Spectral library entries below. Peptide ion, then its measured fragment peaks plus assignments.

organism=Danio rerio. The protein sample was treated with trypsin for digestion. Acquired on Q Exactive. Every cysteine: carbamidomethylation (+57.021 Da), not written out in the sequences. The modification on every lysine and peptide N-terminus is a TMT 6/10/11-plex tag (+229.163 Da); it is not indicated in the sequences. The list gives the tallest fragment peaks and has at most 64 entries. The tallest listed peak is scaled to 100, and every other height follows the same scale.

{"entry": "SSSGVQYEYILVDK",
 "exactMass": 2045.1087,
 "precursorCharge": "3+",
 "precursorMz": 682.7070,
 "x": [120.0813, 136.0759, 167.0557, 225.0432, 230.1701, 239.0959, 299.0620, 329.2382, 376.2758, 442.3232, 491.3043, 548.2891, 590.3707, 619.3607, 647.3546, 703.4567, 775.4130, 1067.5236, 1464.6738],
 "abundance": [23, 100, 19, 16, 69, 13, 15, 16, 83, 41, 38, 46, 46, 13, 41, 42, 78, 37, 15],
 "annotation": ["", "immonium Y", "", "", "whole tag", "", "", "", "y1", "", "y2", "b4", "y3", "a5", "b5", "y4", "b6", "b8", ""]}
Conf.: 0.99

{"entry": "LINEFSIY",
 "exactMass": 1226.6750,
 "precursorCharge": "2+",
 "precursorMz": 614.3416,
 "x": [102.0556, 120.0812, 136.0760, 165.0552, 173.1292, 182.0818, 230.1705, 259.1098, 305.1556, 315.2596, 343.2543, 376.2762, 388.2413, 456.3391, 463.3092, 487.3094, 542.3877, 570.3814, 586.3759, 671.4274, 673.4108, 682.3938, 699.4250, 755.3762, 818.4951, 846.4930, 905.5268, 915.5169, 933.5314],
 "abundance": [9, 99, 9, 10, 21, 17, 41, 6, 5, 19, 59, 9, 7, 35, 16, 22, 6, 73, 9, 39, 9, 6, 100, 6, 16, 25, 6, 38, 8],
 "annotation": ["immonium E", "immonium F", "immonium Y", "", "", "y1", "whole tag", "", "", "a1", "b1", "", "", "b2", "", "", "a3", "b3", "", "a4", "", "b4-NH3", "b4", "", "a5", "b5", "a6", "b6-H2O", "b6"]}
Conf.: 0.99

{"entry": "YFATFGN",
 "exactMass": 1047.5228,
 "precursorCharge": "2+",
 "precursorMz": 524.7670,
 "x": [120.0812, 133.0610, 173.0560, 190.0824, 230.1703, 365.2382, 376.2763, 393.2346, 512.3066, 540.3018, 611.3421, 668.3591, 684.3931, 694.3772, 712.3905, 727.5818],
 "abundance": [100, 63, 44, 11, 57, 11, 9, 61, 9, 66, 58, 10, 12, 32, 10, 8],
 "annotation": ["immonium F", "y1", "y2-NH3", "y2", "whole tag", "a1", "", "b1", "a2", "b2", "b3", "", "a4", "b4-H2O", "b4", ""]}
Conf.: 0.99

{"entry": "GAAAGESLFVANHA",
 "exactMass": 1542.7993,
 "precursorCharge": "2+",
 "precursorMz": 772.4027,
 "x": [110.0717, 110.0752, 120.0812, 227.1142, 230.1701, 267.5203, 324.1306, 358.2294, 361.2103, 429.2672, 557.3259, 686.3677, 755.3877, 886.4769, 1033.5481],
 "abundance": [100, 8, 36, 38, 67, 9, 11, 13, 10, 44, 9, 22, 26, 48, 28],
 "annotation": ["immonium H", "", "immonium F", "y2", "whole tag", "", "y3-NH3", "b2", "", "b3", "b5", "b6", "b7-H2O", "b8", "b9"]}
Conf.: 0.99

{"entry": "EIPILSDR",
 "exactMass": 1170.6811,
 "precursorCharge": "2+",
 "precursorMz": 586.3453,
 "x": [110.0720, 112.0875, 115.0872, 116.0712, 120.0811, 136.0760, 158.0562, 158.0930, 173.1502, 175.1192, 175.1264, 183.1497, 186.1529, 203.0673, 211.1444, 230.1706, 273.1195, 285.1790, 290.1469, 309.9571, 324.2289, 331.2183, 335.2889, 359.2131, 360.1517, 376.2762, 377.1786, 444.3022, 456.2071, 472.2976, 473.2359, 490.2621, 517.3190, 525.3604, 569.3510, 577.3442, 640.3682, 654.4408, 682.4338, 683.3739, 700.3992, 813.4833, 997.5591, 999.5422, 1014.5671, 1016.5748],
 "abundance": [4, 4, 10, 13, 12, 3, 6, 17, 5, 100, 4, 33, 8, 3, 42, 62, 12, 9, 8, 3, 19, 36, 3, 93, 9, 9, 12, 31, 3, 84, 13, 5, 3, 4, 19, 4, 3, 18, 39, 13, 41, 19, 3, 3, 21, 40],
 "annotation": ["", "immonium R-NH3", "", "", "", "", "", "y1-NH3", "", "y1", "", "IP-CO internal", "", "SD internal", "IP internal", "whole tag", "y2-NH3", "", "y2", "", "IPI internal", "a1", "", "b1", "y3-NH3", "", "y3", "a2", "", "b2", "y4-NH3", "y4", "", "", "b3", "parent-H2O²⁺", "", "a4", "b4", "y6-NH3", "y6", "y7", "", "", "", ""]}
Conf.: 0.99